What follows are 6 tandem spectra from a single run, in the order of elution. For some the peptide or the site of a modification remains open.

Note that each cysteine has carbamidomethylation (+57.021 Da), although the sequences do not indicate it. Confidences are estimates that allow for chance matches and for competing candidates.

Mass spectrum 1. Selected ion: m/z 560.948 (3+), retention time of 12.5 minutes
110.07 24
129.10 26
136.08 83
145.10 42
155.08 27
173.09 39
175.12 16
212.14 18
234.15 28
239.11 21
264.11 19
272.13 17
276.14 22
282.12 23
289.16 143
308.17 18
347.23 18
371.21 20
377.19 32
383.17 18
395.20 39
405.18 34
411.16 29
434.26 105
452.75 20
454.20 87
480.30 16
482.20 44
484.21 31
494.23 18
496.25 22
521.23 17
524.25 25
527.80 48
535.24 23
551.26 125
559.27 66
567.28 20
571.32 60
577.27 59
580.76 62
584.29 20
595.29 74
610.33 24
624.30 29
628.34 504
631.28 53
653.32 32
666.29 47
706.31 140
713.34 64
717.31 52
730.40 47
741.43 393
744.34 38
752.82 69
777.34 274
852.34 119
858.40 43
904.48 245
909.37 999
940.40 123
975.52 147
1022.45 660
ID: no confident match
Measured neutral mass: 1679.822 Da

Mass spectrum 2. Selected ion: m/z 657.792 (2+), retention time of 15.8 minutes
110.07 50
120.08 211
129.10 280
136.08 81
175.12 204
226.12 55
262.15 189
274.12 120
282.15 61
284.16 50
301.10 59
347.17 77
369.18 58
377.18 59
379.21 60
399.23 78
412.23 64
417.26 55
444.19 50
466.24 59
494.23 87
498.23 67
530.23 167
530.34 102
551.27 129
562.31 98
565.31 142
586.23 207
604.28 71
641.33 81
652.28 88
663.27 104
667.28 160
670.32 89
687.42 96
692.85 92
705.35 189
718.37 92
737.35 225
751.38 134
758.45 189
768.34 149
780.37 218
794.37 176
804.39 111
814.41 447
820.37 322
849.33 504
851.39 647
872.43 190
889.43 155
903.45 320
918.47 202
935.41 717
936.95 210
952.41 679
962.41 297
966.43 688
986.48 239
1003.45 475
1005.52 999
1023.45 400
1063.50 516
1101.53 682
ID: GSFAGDLHM(+31.99)YGK
Certainty: 0.30
Also possible: anything else, 0.70
Measured neutral mass: 1313.569 Da
Interpreted peaks: 952.41 y8 | 1023.45 y9 | 129.10 y1-H2O | 780.37 y6 | 120.08 Imm-F | 530.23 y4 | 667.28 y5 | 274.12 b3-H2O | 136.08 Imm-Y | 110.07 Imm-H

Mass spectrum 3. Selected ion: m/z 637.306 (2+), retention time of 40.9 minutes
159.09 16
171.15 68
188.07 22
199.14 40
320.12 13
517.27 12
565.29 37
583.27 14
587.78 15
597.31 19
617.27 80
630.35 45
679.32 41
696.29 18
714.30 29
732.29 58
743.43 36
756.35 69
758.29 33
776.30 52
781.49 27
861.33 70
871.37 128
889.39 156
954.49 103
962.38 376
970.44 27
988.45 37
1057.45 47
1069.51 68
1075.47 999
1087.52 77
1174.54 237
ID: VVLTEDFKDW plus a sodium ion in place of a proton (+21.982 Da), site not determined
Certainty: 0.90
Measured neutral mass: 1272.597 Da
Interpreted peaks: 1075.47 y8 | 962.38 y7 | 1174.54 y9 | 954.49 b8 | 861.33 y6 | 171.15 a2 | 1069.51 b9 | 732.29 y5 | 1057.45 y8-H2O | 679.32 b6 | 199.14 b2 | 159.09 Imm-W | 587.78 y9++ | 320.12 y2

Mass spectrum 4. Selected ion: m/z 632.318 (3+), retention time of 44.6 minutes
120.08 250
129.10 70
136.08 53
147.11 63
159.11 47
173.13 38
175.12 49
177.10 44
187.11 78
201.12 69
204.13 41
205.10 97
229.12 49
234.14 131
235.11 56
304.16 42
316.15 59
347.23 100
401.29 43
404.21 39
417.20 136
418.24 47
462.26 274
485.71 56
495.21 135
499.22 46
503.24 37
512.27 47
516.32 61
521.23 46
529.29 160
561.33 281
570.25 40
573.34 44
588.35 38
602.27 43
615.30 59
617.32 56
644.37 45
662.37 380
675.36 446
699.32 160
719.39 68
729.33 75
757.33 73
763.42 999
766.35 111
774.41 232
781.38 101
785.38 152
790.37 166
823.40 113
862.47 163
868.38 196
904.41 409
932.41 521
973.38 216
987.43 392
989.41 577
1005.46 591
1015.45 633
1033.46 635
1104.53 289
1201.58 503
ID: FGTQIFSETVTTVDLSK plus a sodium ion in place of a proton (+21.982 Da), site not determined
Certainty: 0.90
Measured neutral mass: 1893.932 Da
Interpreted peaks: 763.42 y7 | 1033.46 b9 | 1015.45 b9-H2O | 1005.46 a9 | 932.41 b8 | 1201.58 y11 | 904.41 a8 | 662.37 y6 | 561.33 y5 | 462.26 y4 | 120.08 Imm-F | 862.47 y8 | 234.14 y2 | 781.38 b7 | 347.23 y3 | 205.10 b2 | 129.10 y1-H2O | 201.12 internal-TV | 147.11 y1 | 316.15 internal-TVD | 235.11 internal-FS | 229.12 internal-DL | 644.37 y6-H2O | 177.10 a2 | 173.13 internal-TV-CO

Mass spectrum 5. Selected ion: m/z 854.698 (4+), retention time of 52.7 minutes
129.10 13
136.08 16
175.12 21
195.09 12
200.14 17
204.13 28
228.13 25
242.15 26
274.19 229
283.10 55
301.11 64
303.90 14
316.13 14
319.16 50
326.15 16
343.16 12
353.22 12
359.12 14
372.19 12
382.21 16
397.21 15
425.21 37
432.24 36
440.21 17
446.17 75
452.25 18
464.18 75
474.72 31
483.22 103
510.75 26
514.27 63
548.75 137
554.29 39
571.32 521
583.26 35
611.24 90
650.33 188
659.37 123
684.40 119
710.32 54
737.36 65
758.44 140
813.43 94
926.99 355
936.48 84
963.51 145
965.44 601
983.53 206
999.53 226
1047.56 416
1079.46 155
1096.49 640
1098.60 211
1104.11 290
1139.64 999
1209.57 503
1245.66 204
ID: GHLDNISNNMLIGAINIDNEKPNAVVNLLN(+0.98)GK
Certainty: 0.98
Calculated mass: 3414.7566 Da
Matched intensity: 68%
Measured neutral mass: 3414.763 Da
Interpreted peaks: 1139.64 y11 | 1096.49 b10 | 965.44 b9 | 1209.57 b11 | 1047.56 y20++ | 926.99 y17++ | 1104.11 y21++ | 983.53 y18++ | 650.33 b6 | 1079.46 b10-NH3 | 758.44 y7 | 548.75 b10++ | 659.37 y6 | 483.22 b9++ | 813.43 y15++ | 737.36 b7 | 319.16 y3 | 432.24 y4 | 474.72 b9-NH3++ | 204.13 y2 | 242.15 internal-IGA | 228.13 internal-NI | 200.14 internal-NI-CO | 382.21 internal-PNAV | 316.13 internal-SNN | 359.12 internal-DNE | 129.10 y1-H2O | 195.09 b2 | 343.16 internal-LDN | 372.19 internal-NEK

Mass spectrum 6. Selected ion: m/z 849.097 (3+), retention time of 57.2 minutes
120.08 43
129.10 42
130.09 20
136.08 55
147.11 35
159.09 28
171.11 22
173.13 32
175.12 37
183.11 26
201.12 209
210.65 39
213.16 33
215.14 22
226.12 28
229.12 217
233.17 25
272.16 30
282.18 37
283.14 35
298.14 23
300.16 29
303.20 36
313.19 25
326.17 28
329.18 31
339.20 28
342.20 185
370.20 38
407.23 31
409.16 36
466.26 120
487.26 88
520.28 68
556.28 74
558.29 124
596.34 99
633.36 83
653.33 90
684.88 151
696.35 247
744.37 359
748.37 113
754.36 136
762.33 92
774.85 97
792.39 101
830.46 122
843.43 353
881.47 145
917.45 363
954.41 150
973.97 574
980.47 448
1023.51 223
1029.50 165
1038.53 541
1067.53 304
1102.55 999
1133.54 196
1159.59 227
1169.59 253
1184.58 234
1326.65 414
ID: DLLASVGELKQEAMGTALTEYGVK with a sodium ion in place of a proton (+21.982 Da); the site is not settled
Certainty: 0.40
Also possible: anything else, 0.60
Measured neutral mass: 2544.269 Da
Interpreted peaks: 1102.55 y21++ | 973.97 y18++ | 1038.53 y10 | 843.43 precursor-NH3+++ | 1169.59 y11 | 696.35 y6 | 1159.59 b11-NH3 | 1023.51 y19++ | 229.12 b2 | 201.12 a2 | 342.20 b3 | 466.26 y4 | 653.33 b12++ | 136.08 Imm-Y | 129.10 y1-H2O | 303.20 y3 | 147.11 y1 | 215.14 internal-LT | 130.09 y1-NH3

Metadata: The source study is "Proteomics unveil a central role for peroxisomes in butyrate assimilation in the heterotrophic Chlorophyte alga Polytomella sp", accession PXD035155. Taxonomy: Polytomella sp. SAG 198.80. Total cell proteins stacked in 12% SDS-PAGE, in-gel trypsin digestion; nanoLC-MS/MS on Ultimate 3000 RSLCnano with C18 column (80 min gradient) and Q Exactive HF; label-free MS1 quantification. The sample: strain: SAG 198.80; material: cells; medium: HBP medium with butyrate (1 gC/L); time: exponential growth phase. Enzyme: trypsin. Acquisition was done on Q Exactive HF.